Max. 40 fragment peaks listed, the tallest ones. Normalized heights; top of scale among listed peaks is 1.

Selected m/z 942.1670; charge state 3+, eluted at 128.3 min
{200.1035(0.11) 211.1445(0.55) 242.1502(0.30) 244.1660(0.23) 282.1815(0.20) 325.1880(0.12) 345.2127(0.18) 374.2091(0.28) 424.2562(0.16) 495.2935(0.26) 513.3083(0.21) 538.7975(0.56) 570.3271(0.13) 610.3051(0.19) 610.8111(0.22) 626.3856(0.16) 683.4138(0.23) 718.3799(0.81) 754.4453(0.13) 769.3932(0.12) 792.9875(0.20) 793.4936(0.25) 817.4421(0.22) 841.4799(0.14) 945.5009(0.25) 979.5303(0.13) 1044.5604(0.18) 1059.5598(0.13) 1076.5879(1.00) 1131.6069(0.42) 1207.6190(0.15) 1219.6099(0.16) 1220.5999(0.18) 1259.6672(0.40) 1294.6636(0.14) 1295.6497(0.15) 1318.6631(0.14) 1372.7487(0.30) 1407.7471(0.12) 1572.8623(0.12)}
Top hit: PLYPVIYDSNGVVLSMPPIINGNHSK (confidence 90%)
Modified residues: none
Monoisotopic mass: 2823.4629 Da
Intensity explained: 41%
Backbone bonds with an ion: 12 of 25
Species: Mus musculus
Neutral mass: 2823.479 Da
Explained peaks: 211.1445 (b2); 374.2091 (b3); 495.2935 (int PIING); 538.7975 (y10++); 570.3271 (b5); 683.4138 (b6); 769.3932 (y7); 979.5303 (y9); 1059.5598 (y10-NH3); 1076.5879 (y10); 1207.6190 (y11); 1219.6099 (b11); 1294.6636 (y12); 1318.6631 (b12); 1407.7471 (y13)

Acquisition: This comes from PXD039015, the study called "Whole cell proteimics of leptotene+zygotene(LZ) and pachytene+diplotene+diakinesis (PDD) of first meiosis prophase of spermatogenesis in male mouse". Species of origin: Mus musculus. Enzymatic digestion was performed using trypsin. Recorded with HCD fragmentation (instrument: Q Exactive Plus).